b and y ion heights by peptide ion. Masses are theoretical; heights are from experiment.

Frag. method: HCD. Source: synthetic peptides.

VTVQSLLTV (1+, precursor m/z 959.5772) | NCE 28
201.123 58 b2
219.134 24 y2
300.192 16 b3
428.250 78 b4
515.282 68 b5
628.366 100 b6
660.393 23 y6
741.451 74 b7
842.498 30 b8

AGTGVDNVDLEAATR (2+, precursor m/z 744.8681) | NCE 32
129.066 3 b2
175.119 11 y1
230.114 8 b3
276.167 11 y2
287.135 18 b4
347.204 15 y3
386.203 8 b5
418.241 35 y4
501.230 5 b6
547.283 28 y5
615.273 3 b7
630.315 1 y12 2+
660.367 42 y6
680.839 2 y13 2+
709.350 1 y14 2+
714.342 6 b8
775.394 100 y7
829.369 1 b9
874.463 31 y8
942.453 1 b10
988.506 33 y9
1071.495 1 b11
1103.533 80 y10
1142.532 1 b12
1202.601 11 y11
1213.570 1 b13
1259.623 12 y12
1360.670 1 y13

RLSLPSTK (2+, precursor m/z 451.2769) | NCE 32
147.113 88 y1
248.160 46 y2
335.193 7 y3
357.224 9 b3
432.245 24 y4
470.309 100 b4
654.393 50 b6
755.441 43 b7

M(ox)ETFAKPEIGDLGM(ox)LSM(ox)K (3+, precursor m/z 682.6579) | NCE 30
147.113 35 y1
277.085 100 b2
294.148 18 y2
378.133 35 b3
381.180 34 y3
406.206 16 y7 2+
475.718 8 b8 2+
494.264 23 y4
532.260 10 b9 2+
596.238 14 b5
618.284 24 b11 2+
641.300 10 y5
661.820 34 y12 2+
698.321 94 y6
724.333 8 b6
725.868 14 y13 2+
761.386 32 y14 2+
811.405 28 y7
834.920 34 y15 2+
885.444 58 y16 2+
926.432 19 y8
949.966 16 y17 2+
950.429 24 b8
950.430 24 b17 2+
983.454 69 y9
1096.538 11 y10
1235.561 10 b11
1322.633 41 y12

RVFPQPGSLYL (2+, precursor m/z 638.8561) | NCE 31
132.102 10 y1
295.165 44 y2
314.682 4 b5 2+
391.719 7 b7 2+
403.245 23 b3
435.235 6 b8 2+
628.357 100 b5
649.356 27 y6
782.431 11 b7
869.463 46 b8
982.547 99 b9
1145.610 19 b10

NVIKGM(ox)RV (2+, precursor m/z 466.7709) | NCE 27
118.086 15 y1
214.119 100 b2
303.673 11 y5 2+
327.203 25 b3
360.215 56 y6 2+
408.231 9 b7 2+
409.749 15 y7 2+
478.244 60 y4
606.339 82 y5
719.423 87 y6

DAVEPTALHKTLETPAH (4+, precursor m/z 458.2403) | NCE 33
156.077 100 y1
162.587 1 y3 2+
187.071 24 b2
227.114 5 y2
286.140 5 b3
324.167 22 y3
345.186 2 y9 3+
415.182 1 b4
425.214 8 y4
448.745 6 y8 2+
472.593 21 y13 3+
517.275 11 y9 2+
554.257 5 y5
573.817 5 y10 2+
609.336 7 y11 2+
659.859 10 y12 2+
667.341 4 y6
708.386 13 y13 2+
768.389 6 y7
772.907 1 y14 2+
896.484 3 y8
1033.542 1 y9

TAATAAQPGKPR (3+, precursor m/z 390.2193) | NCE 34
173.092 42 b2
175.119 5 y1
244.129 12 b3
272.172 11 y2
277.674 12 y5 2+
377.222 2 y7 2+
400.267 2 y3
412.741 5 y8 2+
416.214 1 b5
457.288 7 y4
463.264 4 y9 2+
498.783 2 y10 2+
554.341 100 y5
682.399 11 y6
753.437 15 y7
824.474 12 y8
925.521 2 y9